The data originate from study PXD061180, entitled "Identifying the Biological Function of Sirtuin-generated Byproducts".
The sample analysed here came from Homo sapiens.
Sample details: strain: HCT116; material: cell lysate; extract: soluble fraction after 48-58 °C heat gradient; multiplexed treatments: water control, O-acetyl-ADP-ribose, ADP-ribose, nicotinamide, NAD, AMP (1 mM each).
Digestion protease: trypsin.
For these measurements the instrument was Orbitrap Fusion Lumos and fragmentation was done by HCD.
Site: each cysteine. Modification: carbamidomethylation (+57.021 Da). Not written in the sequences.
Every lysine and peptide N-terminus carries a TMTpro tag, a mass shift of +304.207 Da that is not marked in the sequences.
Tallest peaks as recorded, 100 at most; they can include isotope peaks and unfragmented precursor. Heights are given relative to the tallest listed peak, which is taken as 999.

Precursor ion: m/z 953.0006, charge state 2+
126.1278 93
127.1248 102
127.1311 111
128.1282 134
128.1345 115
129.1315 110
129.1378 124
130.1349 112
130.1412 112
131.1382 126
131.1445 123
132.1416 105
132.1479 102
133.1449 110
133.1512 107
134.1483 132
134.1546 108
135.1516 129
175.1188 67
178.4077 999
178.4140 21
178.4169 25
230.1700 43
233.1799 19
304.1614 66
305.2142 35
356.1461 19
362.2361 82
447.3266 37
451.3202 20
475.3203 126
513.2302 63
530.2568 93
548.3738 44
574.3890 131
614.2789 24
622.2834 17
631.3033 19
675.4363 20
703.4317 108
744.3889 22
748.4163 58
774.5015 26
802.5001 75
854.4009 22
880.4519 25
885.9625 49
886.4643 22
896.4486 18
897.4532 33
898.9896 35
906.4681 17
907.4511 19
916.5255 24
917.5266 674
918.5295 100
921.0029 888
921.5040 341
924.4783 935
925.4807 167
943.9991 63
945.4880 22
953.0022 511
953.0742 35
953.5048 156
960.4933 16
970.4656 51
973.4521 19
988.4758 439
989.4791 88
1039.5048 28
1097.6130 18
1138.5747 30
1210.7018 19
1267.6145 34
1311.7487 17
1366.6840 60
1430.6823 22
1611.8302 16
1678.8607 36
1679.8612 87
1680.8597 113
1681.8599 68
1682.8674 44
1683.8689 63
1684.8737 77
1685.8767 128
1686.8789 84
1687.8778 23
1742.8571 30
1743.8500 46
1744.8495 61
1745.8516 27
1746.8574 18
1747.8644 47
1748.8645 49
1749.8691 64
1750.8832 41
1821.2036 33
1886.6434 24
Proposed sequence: GIVEVDPM(+15.99)LTPEER (prob. 0.99)
Formula: C76[13C]7H138N18[15N]2O28S | Monoisotopic mass: 1903.9886 Da | Error: -1.0 ppm | Matched intensity: 73% | Bond coverage: 11 of 13 | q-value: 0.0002 | Protein's organism: Homo sapiens
Matched peaks:
ion	m/z
reporter	126.1278
reporter	127.1248
reporter	127.1311
reporter	128.1282
reporter	128.1345
reporter	129.1315
reporter	129.1378
reporter	130.1349
reporter	130.1412
reporter	131.1382
reporter	131.1445
reporter	132.1416
reporter	132.1479
reporter	133.1449
reporter	133.1512
reporter	134.1483
reporter	134.1546
reporter	135.1516
y1	175.1188
y2	304.1614
tag ion	305.2142
internal PEE	356.1461
b1	362.2361
a2	447.3266
b2	475.3203
y4-NH3	513.2302
y4	530.2568
b3	574.3890
y5-NH3	614.2789
y5	631.3033
a4	675.4363
b4	703.4317
y6	744.3889
a5	774.5015
b5	802.5001
b6	917.5266
b6 isotope	918.5295
p-CH4SO^2	921.0029
p-CH4SO^2 isotope	921.5040
y8-CH4SO	924.4783
y8-CH4SO isotope	925.4807
p-H2O^2	943.9991
p^2	953.0022
p^2 isotope	953.5048
y8-H2O	970.4656
y8	988.4758
y8 isotope	989.4791
y9-CH4SO	1039.5048
b8-CH4SO	1097.6130
y10-CH4SO	1138.5747
b9-CH4SO	1210.7018
y11-CH4SO	1267.6145
b10-CH4SO	1311.7487
y12-CH4SO	1366.6840
y12	1430.6823